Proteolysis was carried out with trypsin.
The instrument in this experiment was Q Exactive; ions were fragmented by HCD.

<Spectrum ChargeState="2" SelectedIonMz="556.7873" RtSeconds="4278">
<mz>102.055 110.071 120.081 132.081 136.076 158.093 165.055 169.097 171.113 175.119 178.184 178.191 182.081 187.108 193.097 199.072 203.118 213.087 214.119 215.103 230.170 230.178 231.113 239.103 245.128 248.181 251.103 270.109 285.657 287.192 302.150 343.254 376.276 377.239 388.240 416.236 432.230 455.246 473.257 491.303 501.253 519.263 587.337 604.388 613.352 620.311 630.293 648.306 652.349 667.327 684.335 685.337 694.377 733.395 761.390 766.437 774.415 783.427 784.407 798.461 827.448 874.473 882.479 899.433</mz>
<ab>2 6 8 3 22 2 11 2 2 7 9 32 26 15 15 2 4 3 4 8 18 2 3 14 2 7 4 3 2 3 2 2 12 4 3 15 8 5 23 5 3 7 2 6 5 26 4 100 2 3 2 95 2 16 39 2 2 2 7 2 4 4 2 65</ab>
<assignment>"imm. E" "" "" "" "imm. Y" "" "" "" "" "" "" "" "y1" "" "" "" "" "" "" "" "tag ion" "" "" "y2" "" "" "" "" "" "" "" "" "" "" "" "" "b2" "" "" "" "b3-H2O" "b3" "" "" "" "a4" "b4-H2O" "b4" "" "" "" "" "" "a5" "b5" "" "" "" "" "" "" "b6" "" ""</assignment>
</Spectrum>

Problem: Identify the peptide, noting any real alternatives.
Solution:
* (tmt)-SDSEIIGY: 99%